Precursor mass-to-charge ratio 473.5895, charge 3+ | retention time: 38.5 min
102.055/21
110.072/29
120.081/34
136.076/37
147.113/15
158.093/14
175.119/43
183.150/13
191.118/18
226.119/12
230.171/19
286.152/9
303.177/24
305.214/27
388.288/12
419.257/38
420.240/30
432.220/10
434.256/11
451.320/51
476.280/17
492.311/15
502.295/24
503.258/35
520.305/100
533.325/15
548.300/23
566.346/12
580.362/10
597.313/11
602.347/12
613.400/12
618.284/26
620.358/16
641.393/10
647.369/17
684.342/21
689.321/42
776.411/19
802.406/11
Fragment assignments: y(1) +R = 175.119; y(3) +GA = 303.177; y(4) +E = 432.220; y(5) +A = 503.258; y(6) +D = 618.284; y(7) +A = 689.321; y(8) +L = 802.406; b(1) +[TMTpro]-N = 419.257; b(2) +T = 520.305; y(1)-NH3 = 158.093; y(3)-NH3 = 286.152; b(2)-H2O = 502.295; a(2) = 492.311; immonium E = 102.055; cleaved tag = 305.214
Best candidate: [TMTpro]-NTPLADAEGAR
Assignment confidence: 99%
Modifications: a TMTpro tag on the N-terminus
Elemental formula: C53[13C]7H100N16[15N]2O21
Theoretical neutral mass: 1417.7486 Da
Precursor mass error: -1.4 ppm
Protein match: Serine/threonine-protein kinase VIK (VIK, Q9XI87)
Precursor neutral mass: 1417.747 Da
Residues the ladder does not order: G9-A10

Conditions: This sample is of Arabidopsis thaliana origin. Sample details: material: seedlings; medium: MS solid medium. Digestion protease: trypsin. MS instrument: Q Exactive HF | fragmentation: HCD.